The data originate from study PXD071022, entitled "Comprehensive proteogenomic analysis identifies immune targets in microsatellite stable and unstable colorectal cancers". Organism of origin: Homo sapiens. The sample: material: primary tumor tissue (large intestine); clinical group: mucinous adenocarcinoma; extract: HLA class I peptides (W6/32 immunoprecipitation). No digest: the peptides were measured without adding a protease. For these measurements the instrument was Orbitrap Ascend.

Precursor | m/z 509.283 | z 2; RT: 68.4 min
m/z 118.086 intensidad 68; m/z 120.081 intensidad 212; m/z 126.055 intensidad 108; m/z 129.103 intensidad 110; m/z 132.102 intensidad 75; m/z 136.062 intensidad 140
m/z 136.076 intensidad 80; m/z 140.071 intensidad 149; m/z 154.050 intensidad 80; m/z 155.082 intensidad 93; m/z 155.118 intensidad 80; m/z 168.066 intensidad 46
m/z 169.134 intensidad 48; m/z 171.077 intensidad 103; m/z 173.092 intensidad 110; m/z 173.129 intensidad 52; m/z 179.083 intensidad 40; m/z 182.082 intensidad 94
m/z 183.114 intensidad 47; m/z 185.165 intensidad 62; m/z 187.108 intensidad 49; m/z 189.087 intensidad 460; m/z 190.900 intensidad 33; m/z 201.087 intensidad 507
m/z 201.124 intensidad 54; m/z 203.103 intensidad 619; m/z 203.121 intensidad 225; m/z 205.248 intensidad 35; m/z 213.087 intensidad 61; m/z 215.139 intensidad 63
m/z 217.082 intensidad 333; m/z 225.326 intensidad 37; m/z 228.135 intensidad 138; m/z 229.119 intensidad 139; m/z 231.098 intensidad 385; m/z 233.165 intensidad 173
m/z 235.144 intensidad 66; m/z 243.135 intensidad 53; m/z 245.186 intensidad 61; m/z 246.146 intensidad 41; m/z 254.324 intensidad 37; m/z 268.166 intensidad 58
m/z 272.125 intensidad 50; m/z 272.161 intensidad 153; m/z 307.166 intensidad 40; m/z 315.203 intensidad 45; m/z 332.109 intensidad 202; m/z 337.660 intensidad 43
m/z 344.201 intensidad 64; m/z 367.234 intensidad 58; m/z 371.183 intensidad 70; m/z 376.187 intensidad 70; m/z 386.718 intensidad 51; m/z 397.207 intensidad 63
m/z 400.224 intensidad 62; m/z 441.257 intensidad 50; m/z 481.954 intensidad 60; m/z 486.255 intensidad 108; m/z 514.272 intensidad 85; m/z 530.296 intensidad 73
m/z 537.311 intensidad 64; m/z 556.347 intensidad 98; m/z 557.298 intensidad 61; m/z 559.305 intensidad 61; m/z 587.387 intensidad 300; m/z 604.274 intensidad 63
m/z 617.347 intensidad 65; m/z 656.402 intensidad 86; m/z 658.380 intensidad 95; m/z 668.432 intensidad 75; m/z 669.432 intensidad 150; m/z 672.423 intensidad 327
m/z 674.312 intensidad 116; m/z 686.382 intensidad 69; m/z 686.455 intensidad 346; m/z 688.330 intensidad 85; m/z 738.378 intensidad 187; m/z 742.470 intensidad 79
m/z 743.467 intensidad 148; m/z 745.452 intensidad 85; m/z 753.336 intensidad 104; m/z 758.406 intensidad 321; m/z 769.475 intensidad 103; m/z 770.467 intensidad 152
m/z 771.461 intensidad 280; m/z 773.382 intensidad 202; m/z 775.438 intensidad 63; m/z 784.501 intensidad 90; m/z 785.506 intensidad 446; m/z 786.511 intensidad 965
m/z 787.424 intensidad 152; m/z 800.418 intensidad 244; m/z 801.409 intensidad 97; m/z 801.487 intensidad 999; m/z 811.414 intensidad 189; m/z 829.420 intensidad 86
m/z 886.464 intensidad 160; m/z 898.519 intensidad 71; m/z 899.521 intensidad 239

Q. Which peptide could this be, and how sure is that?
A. SEDVSRVLI
ID confidence: 0.99

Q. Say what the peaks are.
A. 132.10 -> y1, 245.19 -> y2, 587.39 -> y5, 686.46 -> y6, 801.49 -> y7, 217.08 -> b2, 332.11 -> b3, 674.31 -> b6, 337.66 -> b6^2, 773.38 -> b7, 886.46 -> b8, 669.43 -> y6-17, 189.09 -> a2

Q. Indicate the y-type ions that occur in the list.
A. y1, y2, y5, y6 and y7.